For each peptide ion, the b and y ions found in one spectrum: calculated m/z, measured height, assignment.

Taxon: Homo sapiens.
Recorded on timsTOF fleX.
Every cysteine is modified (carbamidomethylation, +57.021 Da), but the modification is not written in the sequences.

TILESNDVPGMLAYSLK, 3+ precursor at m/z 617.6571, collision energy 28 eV
```
328.223,53 (b3);
457.266,59 (b4);
490.268,44 (y9++);
544.298,49 (b5);
581.329,69 (y5);
654.337,69 (y12++);
694.413,83 (y6);
773.368,62 (b7);
818.916,96 (y15++);
825.454,46 (y7);
872.436,58 (b8);
875.458,57 (y16++);
882.475,100 (y8);
979.528,87 (y9)
```

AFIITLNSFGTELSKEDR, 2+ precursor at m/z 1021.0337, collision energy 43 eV
```
332.197,39 (b3);
419.188,43 (y3);
445.281,100 (b4);
546.329,37 (b5);
547.283,25 (y4);
634.315,55 (y5);
659.413,16 (b6);
747.400,26 (y6);
860.488,28 (b8);
876.442,35 (y7);
1034.511,50 (y9);
1181.580,22 (y10);
1382.655,63 (y12);
1495.739,35 (y13);
1596.786,38 (y14)
```

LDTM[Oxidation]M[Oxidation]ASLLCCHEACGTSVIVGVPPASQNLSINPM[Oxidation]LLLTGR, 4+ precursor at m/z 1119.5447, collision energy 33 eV
```
333.188,63 (y3);
446.272,33 (y4);
458.768,97 (y8++);
515.789,72 (y9++);
559.356,95 (y5);
615.847,83 (y11++);
624.237,46 (b5);
819.476,25 (y7);
916.528,62 (y8);
969.527,72 (y18++);
1030.571,56 (y9);
1047.572,100 (y20++);
1085.441,58 (b19++);
1141.983,42 (b20++);
1143.655,52 (y10);
1153.649,85 (y22++);
1191.517,55 (b21++);
1203.183,87 (y23++);
1220.028,11 (b22++);
1230.688,44 (y11);
1269.562,70 (b23++);
1343.771,24 (y12)
```

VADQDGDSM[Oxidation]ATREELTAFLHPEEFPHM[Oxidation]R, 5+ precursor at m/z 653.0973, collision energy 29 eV
```
414.198,58 (b4);
481.213,47 (y7++);
529.225,48 (b5);
529.740,47 (y8++);
598.269,100 (y9++);
654.811,51 (y10++);
763.864,83 (y12++);
814.388,42 (y13++);
870.930,43 (y14++);
935.451,8 (y15++);
961.420,35 (y7);
999.973,51 (y16++);
1058.472,58 (y8)
```